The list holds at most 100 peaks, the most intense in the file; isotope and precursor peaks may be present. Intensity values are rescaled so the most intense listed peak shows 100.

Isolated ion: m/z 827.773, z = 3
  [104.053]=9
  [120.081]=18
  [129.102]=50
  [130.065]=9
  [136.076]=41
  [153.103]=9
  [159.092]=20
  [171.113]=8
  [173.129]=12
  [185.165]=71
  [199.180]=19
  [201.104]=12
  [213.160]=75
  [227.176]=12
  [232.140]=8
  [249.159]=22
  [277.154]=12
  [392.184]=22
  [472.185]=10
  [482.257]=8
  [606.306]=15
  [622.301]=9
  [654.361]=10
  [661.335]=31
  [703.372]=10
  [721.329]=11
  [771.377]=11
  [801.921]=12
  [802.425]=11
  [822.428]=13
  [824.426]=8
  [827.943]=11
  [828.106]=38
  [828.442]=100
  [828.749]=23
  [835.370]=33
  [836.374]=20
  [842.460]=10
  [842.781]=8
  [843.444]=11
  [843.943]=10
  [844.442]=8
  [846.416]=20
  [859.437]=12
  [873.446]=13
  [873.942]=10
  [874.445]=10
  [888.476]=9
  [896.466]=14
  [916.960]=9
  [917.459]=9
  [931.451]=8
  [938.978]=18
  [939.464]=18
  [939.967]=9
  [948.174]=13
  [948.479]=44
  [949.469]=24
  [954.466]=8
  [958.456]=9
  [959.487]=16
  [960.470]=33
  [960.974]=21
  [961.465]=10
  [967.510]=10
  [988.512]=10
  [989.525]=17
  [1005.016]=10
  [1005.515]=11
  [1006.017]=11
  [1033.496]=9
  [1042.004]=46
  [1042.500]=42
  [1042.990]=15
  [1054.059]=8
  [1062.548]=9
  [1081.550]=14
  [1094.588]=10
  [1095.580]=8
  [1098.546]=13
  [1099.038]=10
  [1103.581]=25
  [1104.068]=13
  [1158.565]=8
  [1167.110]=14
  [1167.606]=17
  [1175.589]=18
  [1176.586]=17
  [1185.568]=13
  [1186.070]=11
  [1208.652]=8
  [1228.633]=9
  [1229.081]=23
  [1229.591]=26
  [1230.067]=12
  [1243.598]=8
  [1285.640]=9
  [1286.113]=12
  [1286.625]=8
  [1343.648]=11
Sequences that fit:
  YLDLTTKASTLVNLLNDAEKCR (confidence 90%)
PTMs: none; Intensity explained: 14%; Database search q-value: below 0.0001; Species: Akkermansia muciniphila; Neutral mass: 2480.297 Da; Residues whose order the peaks leave open: Y1-L2, L4-T5, T6-T10, L11-V12, N13-L15, D17-R22
Assignments:
136.076	immonium Y
249.159	a2
277.154	b2
392.184	b3
606.306	b5
721.329	y6
835.370	y7
836.374	y7 iso1
888.476	b8-18
1094.588	b10
1158.565	y10-17
1175.589	y10
1176.586	y10 iso1

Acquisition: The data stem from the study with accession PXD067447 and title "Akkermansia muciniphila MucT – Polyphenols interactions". Sample from Akkermansia muciniphila ATCC BAA-835. Sample conditions: strain: MucT (ATCC BAA-835); material: cells; medium: basal medium; treatment: vehicle control; time: 12 h. enzyme=trypsin. Instrument used: Orbitrap Exploris 480. Fragmentation used: HCD.